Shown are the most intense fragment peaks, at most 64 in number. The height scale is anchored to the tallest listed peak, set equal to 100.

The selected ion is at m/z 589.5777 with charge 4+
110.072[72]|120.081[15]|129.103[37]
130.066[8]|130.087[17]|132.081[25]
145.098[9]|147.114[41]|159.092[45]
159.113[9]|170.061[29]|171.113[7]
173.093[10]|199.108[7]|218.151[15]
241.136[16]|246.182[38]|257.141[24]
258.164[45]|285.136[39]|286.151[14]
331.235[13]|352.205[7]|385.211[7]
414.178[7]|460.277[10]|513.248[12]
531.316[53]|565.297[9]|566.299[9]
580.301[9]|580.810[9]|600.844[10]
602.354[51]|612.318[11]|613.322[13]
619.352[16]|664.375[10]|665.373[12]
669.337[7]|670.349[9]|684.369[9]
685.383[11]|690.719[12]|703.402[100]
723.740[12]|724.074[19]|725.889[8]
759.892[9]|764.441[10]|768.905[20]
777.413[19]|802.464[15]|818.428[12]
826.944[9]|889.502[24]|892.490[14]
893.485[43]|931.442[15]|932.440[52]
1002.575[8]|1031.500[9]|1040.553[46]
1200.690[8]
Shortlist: {"WVVDHKDFKPTLSVTAAELAK": "very high, 99%"}
Mods: none | Molecular formula: C109H171N27O31 | Mass error: +7.7 ppm | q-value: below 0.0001 | Order taken from the database: V3-D4, H5-K9, P10-T11
Peak labels: 110.072 -> immonium H, 120.081 -> immonium F, 129.103 -> y1-H2O, 130.087 -> y1-NH3, 145.098 -> internal-TA-CO, 147.114 -> y1, 159.092 -> immonium W, 171.113 -> internal-PT-CO, 173.093 -> internal-TA, 199.108 -> internal-PT, 218.151 -> y2, 258.164 -> a2, 331.235 -> y3, 352.205 -> y7++, 385.211 -> internal-AAEL, 460.277 -> y4, 531.316 -> y5, 600.844 -> y12++, 602.354 -> y6, 619.352 -> y17+++, 685.383 -> y7-H2O, 690.719 -> y19+++, 703.402 -> y7, 723.740 -> y20+++, 724.074 -> y20+++ iso1, 768.905 -> b13-NH3++, 777.413 -> b13++, 802.464 -> y8, 818.428 -> b14-NH3++, 826.944 -> b14++, 889.502 -> y9, 1002.575 -> y10, 1200.690 -> y12

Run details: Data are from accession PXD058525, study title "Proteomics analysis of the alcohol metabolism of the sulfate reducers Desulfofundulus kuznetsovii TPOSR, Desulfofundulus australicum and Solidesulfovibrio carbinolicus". Recorded for this sample: material: cells; genotype: wild type; treatment: electron donor: ethanol; dose: 20 mM; medium: sulfate basal medium with cobalt and vitamin B12; time: mid-exponential phase. The protease used was trypsin. The spectra come from Orbitrap Exploris 480, and fragmentation was by HCD.